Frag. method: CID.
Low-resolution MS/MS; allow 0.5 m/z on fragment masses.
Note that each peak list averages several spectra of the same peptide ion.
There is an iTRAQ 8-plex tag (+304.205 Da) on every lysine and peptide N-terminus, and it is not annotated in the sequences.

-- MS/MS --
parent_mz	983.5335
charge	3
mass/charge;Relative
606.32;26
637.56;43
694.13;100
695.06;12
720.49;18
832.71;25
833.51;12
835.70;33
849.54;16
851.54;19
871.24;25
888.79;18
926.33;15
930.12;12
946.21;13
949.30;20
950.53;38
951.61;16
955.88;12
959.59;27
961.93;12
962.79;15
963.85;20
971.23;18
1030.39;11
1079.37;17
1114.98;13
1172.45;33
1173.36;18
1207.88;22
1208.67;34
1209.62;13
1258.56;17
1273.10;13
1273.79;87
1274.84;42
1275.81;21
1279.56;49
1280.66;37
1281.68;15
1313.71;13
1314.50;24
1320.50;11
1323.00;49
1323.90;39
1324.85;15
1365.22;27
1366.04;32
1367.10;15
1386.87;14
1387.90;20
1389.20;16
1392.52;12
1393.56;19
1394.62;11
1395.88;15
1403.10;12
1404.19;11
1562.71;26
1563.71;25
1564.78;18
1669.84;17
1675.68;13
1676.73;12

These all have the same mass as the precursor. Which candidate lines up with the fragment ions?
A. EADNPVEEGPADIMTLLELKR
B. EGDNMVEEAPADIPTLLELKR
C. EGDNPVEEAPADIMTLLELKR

Candidate B: EGDNMVEEAPADIPTLLELKR. Totals of matched b and y ions: 6 for A, 22 for B and 8 for C.

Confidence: 99%
Interpreted peaks: 720.49 -> y3; 849.54 -> y4; 962.79 -> y5; 1273.79 -> y8; 637.56 -> y8^2; 1386.87 -> y9; 694.13 -> y9^2; 835.70 -> y12^2; 871.24 -> y13^2; 1172.45 -> y18^2; 606.32 -> b3; 851.54 -> b5; 950.53 -> b6; 1079.37 -> b7; 1208.67 -> b8; 1279.56 -> b9; 1562.71 -> b12; 1675.68 -> b13; 1387.90 -> b20^2; 1114.98 -> b18^2 or y17^2; 951.61 -> b6+i; 1209.62 -> b8+i; 1274.84 -> y8+i; 1280.66 -> b9+i; 1563.71 -> b12+i; 1676.73 -> b13+i